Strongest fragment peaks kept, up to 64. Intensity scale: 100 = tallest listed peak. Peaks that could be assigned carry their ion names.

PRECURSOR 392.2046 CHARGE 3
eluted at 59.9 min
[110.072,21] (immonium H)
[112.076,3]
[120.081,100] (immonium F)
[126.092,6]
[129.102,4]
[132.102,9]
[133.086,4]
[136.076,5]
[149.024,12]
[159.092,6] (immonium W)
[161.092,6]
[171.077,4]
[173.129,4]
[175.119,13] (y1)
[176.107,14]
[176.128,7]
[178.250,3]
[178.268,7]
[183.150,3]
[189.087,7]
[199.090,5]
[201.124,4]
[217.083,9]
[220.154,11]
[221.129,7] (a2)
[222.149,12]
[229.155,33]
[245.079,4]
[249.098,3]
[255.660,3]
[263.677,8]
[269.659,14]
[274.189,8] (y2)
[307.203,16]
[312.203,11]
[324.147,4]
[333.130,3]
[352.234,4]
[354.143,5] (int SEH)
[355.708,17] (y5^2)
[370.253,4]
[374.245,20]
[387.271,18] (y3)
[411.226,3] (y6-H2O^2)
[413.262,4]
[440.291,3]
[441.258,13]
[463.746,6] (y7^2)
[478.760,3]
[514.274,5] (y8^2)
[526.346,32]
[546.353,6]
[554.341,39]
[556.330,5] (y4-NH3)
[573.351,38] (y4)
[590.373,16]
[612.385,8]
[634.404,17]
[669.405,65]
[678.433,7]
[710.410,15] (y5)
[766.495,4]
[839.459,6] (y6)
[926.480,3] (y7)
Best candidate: FTSEHWLVR
Estimated confidence: 99%
Could also be: none
PTMs: none
Elemental formula: C55H79N15O14
Calculated monoisotopic mass: 1173.5931 Da
Mass error: -1.0 ppm
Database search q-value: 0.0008
Protein: Dolichyl-diphosphooligosaccharide--protein glycosyltransferase subunit STT3B (STT3B, Q8TCJ2)
Taxon: Homo sapiens
Neutral mass: 1173.592 Da
Order taken from the database: none

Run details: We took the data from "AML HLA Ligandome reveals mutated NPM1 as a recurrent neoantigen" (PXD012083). Sample: Homo sapiens. Recorded for this sample: clinical group: acute myeloid leukemia; extract: HLA-bound peptides (immunoprecipitation). Note that the peptides were measured with no protease digestion. Fragmentation technique: HCD.